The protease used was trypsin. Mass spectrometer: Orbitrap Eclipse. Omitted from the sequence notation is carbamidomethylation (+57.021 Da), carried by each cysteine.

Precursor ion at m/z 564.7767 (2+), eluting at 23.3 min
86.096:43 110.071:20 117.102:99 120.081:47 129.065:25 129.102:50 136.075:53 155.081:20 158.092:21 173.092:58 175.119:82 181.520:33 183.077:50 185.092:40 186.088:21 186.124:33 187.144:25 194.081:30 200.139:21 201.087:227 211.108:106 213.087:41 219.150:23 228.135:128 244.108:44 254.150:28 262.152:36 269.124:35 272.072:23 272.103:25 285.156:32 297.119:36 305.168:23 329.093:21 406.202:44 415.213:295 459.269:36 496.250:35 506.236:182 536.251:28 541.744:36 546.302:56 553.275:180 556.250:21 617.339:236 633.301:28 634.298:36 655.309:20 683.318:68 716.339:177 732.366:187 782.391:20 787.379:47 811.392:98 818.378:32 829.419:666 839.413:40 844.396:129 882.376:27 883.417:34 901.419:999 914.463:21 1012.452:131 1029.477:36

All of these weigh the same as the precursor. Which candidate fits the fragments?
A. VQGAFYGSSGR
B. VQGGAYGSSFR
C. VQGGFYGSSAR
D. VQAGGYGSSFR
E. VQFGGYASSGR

It is B, VQGGAYGSSFR.

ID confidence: 99%
Peaks accounted for:
901.42 y9
506.24 y10-H2O++
553.28 y5
716.34 y6
1012.45 y10-NH3
844.40 y8
228.14 b2
211.11 b2-NH3
175.12 y1
136.08 Y immonium
120.08 F immonium
787.38 y7
1029.48 y10
496.25 y4
285.16 b3
633.30 b7
536.25 y5-NH3
129.07 int. GA
200.14 a2
186.09 int. QG
158.09 y1-NH3
Apparently also in the isolation window: EAVPDASANVR (2+, m/z 564.79): b2 201.09, y4 459.27, y5 546.30, y6 617.34, y7 732.37, y8 829.42